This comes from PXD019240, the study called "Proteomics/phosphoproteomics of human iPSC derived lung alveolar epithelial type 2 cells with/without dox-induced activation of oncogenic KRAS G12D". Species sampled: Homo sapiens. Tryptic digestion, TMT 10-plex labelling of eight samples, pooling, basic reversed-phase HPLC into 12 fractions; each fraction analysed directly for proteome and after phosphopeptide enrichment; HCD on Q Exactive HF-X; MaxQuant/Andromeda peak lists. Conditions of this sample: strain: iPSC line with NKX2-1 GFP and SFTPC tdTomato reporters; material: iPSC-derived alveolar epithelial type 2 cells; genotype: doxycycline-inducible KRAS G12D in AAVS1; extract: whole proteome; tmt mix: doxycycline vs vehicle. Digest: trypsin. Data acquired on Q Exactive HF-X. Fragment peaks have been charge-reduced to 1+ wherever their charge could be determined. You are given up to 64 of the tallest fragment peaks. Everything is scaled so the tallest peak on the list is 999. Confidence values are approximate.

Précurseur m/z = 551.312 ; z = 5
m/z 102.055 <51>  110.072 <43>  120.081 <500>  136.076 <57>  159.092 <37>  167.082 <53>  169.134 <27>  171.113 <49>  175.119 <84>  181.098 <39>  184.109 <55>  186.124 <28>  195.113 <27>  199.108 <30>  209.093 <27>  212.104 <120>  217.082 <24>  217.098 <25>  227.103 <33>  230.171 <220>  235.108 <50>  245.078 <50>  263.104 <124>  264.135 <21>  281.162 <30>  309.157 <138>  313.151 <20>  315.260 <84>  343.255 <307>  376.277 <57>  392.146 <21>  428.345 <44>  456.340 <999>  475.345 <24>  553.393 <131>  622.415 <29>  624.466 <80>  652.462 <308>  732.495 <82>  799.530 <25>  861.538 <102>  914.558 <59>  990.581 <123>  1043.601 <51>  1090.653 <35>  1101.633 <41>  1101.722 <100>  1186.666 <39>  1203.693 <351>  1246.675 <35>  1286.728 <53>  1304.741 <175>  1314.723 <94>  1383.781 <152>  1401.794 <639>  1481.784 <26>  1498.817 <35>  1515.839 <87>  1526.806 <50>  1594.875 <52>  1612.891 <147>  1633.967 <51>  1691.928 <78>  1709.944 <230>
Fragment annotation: 175.12 y1; 732.50 y4; 861.54 y5; 990.58 y6; 1203.69 y8; 1304.74 y9; 1401.79 y10; 1515.84 y11; 1612.89 y12; 1709.94 y13; 343.26 b1; 456.34 b2; 553.39 b3; 652.46 b4; 799.53 b5; 914.56 b6; 1043.60 b7; 1186.67 y8-NH3; 1286.73 y9-H2O; 1383.78 y10-H2O; 1498.82 y11-NH3; 1594.88 y12-H2O; 1691.93 y13-H2O; 315.26 a1; 428.35 a2; 624.47 a4; 171.11 internal PT-CO; 181.10 internal PT-H2O; 184.11 internal PN-CO; 195.11 internal PP; 199.11 internal PT; 209.09 internal EP-H2O; 212.10 internal PN; 217.08 internal ES; 227.10 internal EP; 235.11 internal FD-CO; 245.08 internal DE; 263.10 internal FD; 309.16 internal PPN; 313.15 internal NPT; 392.15 internal FDE; 102.06 immonium E; 120.08 immonium F; 230.17 cleaved tag
Peptide: [TMT6plex]-ILPVFDEPPNPTNVEESLK[TMT6plex]R
Confidence in the match: 99%
Not ruled out: -
Modifications: a TMT 6/10/11-plex tag on the N-terminus and a TMT 6/10/11-plex tag on K19; Elemental formula: C119[13C]8H204N28[15N]2O37; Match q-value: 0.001; From protein: Tropomodulin-3 (TMOD3, Q9NYL9); Protein positions: 173-192; Species: Homo sapiens; Order not fixed by the main ion series: N13-V14, S17-K19